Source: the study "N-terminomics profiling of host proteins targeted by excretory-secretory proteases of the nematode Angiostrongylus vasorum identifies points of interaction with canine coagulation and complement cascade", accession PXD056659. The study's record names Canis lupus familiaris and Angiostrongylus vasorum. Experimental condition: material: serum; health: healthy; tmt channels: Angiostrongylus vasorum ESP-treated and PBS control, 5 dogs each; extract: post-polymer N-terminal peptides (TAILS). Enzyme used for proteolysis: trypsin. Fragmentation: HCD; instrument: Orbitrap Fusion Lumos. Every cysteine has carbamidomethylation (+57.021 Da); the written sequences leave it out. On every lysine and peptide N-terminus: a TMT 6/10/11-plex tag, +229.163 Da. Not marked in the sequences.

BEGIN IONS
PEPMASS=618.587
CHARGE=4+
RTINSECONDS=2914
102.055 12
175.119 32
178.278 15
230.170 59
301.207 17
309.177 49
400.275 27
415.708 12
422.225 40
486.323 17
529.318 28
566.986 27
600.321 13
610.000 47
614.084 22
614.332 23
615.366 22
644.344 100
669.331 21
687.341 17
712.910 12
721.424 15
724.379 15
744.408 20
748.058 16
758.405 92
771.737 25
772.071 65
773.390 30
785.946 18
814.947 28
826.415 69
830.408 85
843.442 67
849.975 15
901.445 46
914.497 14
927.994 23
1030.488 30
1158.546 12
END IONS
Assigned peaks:
175.119  y1 +R
309.177  y5^2
843.442  y7 +PE
422.225  y7^2
721.424  y10^2 +QKI
785.946  y11^2 +E
849.975  y13^2 +GA
566.986  y13^3
914.497  y14^2 +E
610.000  y14^3
724.379  y17^3 +VED
301.207  b1 +A
400.275  b2 +V
529.318  b3 +E
644.344  b4 +D
773.390  b5 +E
830.408  b6 +G
901.445  b7 +A
1030.488  b8 +E
1158.546  b9 +Q
758.405  b10^2 +K
814.947  b11^2 +I
927.994  b13^2 +PE
600.321  y5-NH3
826.415  y7-NH3
712.910  y10-NH3^2
614.084  prec-H2O^4
614.332  prec-NH3^4
486.323  internal QK
615.366  internal EQK
669.331  internal PEATNR
102.055  E immonium
230.170  cleaved tag
Putative peptide: AVEDEGAEQKIPEATNRR
Reliability: firm
Runners-up: nothing close
Share of listed intensity explained: 87%
Bond coverage: 13 of 17
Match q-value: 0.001
Order not fixed by the main ion series: P12-E13, A14-R17